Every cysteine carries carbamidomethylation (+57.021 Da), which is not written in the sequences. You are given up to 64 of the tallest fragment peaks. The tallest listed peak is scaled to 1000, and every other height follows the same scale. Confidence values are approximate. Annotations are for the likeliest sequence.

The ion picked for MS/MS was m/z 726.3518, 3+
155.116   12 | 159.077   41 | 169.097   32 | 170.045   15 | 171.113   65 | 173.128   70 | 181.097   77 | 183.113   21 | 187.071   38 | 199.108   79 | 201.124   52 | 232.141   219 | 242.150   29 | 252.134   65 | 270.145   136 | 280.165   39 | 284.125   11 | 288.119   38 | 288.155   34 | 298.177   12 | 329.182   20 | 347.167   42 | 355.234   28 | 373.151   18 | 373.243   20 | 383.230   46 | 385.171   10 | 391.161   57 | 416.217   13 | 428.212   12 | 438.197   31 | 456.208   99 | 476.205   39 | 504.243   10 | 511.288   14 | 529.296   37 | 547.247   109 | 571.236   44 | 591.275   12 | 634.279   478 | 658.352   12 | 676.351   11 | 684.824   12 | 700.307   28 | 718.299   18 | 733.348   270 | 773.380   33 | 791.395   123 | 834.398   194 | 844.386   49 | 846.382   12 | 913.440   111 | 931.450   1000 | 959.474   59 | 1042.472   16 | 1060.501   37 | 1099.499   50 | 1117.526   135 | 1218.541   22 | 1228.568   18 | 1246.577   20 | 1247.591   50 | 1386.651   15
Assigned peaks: y2 +GR = 232.141, y3 +N(deam) = 347.167, y4 +E = 476.205, y5 +A = 547.247, y6 +S = 634.279, y7 +V = 733.348, y8 +T = 834.398, y9 +P = 931.450, y10 +E = 1060.501, y14 = 1386.651, b2 +LS = 201.124, b3 +S = 288.155, b5 +IQ = 529.296, b7 +FD = 791.395, b9 +PA = 959.474, y9-H2O = 913.440, y10-H2O = 1042.472, y11-H2O = 1099.499, y14-H2O 2+ = 684.824, b2-H2O = 183.113, b3-H2O = 270.145, b4-H2O = 383.230, b5-H2O = 511.288, b6-H2O = 658.352, b7-H2O = 773.380, a2 = 173.128, int(TG) = 159.077, int(PA) = 169.097, int(PT-CO) = 171.113, int(PT-H2O) = 181.097, int(GE) = 187.071, int(PT) = 199.108, int(IQ) = 242.150, int(PTV-H2O) = 280.165, int(DPA) = 284.125, int(TGE) = 288.119, int(PTV) = 298.177, int(SIQ) = 329.182, int(DPAT) = 385.171, int(QFD) = 391.161, int(SSIQ) = 416.217, int(PATGE) = 456.208, int(IQFD) = 504.243
Sequence: LSSIQFDPATGEPTVSAEN(deam)GR (confident)
Modifications: deamidation on N19; Theoretical neutral mass: 2176.0284 Da; Precursor mass error: +2.4 ppm; Bonds covered: 14 of 20; Protein match: Pyrroloquinoline quinone-dependent pyranose dehydrogenase beta-propeller domain-containing protein (SMACR_09305, A0A8S8ZWW0); Position in protein: 368-388; Taxon: Sordaria macrospora; Neutral mass: 2176.034 Da

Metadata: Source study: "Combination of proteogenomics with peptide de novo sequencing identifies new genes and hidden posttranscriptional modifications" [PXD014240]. Sample from Sordaria macrospora. Experimental condition: strain: R19027 (wild type); genotype: wild type; genome: PRJNA391581; material: mycelium; time: 7 days; medium: BMM liquid medium; method: trypsin digestion, pH 8. Cleavage enzyme: trypsin.